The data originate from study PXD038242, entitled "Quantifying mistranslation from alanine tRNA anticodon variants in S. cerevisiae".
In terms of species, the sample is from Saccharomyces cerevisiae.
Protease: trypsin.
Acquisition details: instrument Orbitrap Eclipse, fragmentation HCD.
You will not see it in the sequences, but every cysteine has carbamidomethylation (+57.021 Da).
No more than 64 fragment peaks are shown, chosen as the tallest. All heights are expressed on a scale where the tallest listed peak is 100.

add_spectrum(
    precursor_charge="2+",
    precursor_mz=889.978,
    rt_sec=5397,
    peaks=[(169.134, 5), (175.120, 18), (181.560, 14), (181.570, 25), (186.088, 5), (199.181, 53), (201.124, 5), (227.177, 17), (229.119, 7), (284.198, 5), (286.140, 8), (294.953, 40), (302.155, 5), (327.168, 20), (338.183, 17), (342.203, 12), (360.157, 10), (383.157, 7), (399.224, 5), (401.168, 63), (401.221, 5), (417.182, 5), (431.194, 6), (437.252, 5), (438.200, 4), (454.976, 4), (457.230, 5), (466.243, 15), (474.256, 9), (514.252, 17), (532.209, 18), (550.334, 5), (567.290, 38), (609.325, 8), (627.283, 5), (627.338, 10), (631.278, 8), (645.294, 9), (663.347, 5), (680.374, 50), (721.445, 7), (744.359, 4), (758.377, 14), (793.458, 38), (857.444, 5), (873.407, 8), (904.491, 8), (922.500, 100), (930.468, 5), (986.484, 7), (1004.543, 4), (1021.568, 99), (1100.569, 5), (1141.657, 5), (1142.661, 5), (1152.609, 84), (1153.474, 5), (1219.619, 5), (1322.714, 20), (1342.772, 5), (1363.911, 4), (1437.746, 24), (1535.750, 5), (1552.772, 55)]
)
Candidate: LIDDK[+42.0106]MVEILTQYR
Posterior probability: 99%
Modified residues: acetylation on K5 | Elemental formula: C79H131N19O25S | Explained intensity: 78% | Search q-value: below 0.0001 | Protein match: SED5-binding protein 3 (SFB3, P38810) | Protein positions: 659-672 | Species: Saccharomyces cerevisiae | Stretches of unproven order: none
Labelled peaks: 175.120 (y1); 199.181 (a2); 201.124 (ID-CO internal); 227.177 (b2); 229.119 (ID internal); 286.140 (DK[+42.0106] internal); 302.155 (K[+42.0106]M internal); 338.183 (y2); 342.203 (b3); 360.157 (MVE internal); 401.168 (DDK[+42.0106] internal); 401.221 (K[+42.0106]MV internal); 417.182 (DK[+42.0106]M internal); 457.230 (b4); 466.243 (y3); 514.252 (IDDK[+42.0106] internal); 532.209 (DDK[+42.0106]M internal); 567.290 (y4); 609.325 (b5-H2O); 627.338 (b5); 663.347 (y5-NH3); 680.374 (y5); 758.377 (b6); 793.458 (y6); 857.444 (b7); 904.491 (y7-H2O); 922.500 (y7); 986.484 (b8); 1004.543 (y8-NH3); 1021.568 (y8); 1152.609 (y9); 1322.714 (y10); 1437.746 (y11); 1535.750 (y12-NH3); 1552.772 (y12)